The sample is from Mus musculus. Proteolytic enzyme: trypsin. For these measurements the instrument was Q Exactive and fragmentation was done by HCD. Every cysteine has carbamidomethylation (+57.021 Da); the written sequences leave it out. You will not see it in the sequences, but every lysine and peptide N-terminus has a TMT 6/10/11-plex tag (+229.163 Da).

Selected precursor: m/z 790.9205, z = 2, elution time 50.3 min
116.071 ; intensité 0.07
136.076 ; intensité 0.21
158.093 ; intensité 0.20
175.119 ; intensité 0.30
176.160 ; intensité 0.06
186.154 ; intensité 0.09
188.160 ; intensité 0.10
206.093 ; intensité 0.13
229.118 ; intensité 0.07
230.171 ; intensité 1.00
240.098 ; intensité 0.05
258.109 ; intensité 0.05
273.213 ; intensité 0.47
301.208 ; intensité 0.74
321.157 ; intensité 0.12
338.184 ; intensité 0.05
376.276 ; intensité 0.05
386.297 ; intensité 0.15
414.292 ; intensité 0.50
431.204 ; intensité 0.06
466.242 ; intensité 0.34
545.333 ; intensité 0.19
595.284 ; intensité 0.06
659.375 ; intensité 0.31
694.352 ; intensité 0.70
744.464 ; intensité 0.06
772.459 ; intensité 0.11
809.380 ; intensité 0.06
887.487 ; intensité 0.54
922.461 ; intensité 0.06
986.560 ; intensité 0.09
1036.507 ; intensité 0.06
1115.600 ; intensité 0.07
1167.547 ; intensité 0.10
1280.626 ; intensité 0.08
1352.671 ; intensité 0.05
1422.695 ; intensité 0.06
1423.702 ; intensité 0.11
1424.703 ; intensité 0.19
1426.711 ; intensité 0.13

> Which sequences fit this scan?
#1 AIMNLDVEQYR - secure, 99%

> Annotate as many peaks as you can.
cleaved tag: 230.171
b1+: 301.208
y5+: 694.352
b6+: 887.487
b2+: 414.292
a1+: 273.213
y3+: 466.242
b4+: 659.375
y1+: 175.119
Imm-Y: 136.076
y1-NH3+: 158.093
b3+: 545.333
a2+: 386.297
y2-NH3+: 321.157
b5+: 772.459
y9+: 1167.547
b7+: 986.560
y10+: 1280.626
b8+: 1115.600
int. LD: 229.118
y8+: 1036.507
a5+: 744.464
y7+: 922.461
y4+: 595.284
y6+: 809.380
y2+: 338.184
int. EQ: 258.109
int. EQ-H2O: 240.098

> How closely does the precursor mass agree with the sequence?
By calculation the m/z is 790.9188, which means an error of +2.1 ppm.

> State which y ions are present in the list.
y1, y2, y3, y4, y5, y6, y7, y8, y9 and y10.

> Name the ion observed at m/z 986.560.
The ion b7+ gives the peak at m/z 986.560; it corresponds to the first 7 residues (AIMNLDV), charge 1+.

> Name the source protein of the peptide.
Glycerol-3-phosphate dehydrogenase, mitochondrial (Gpd2, Q64521), residues 125 to 135.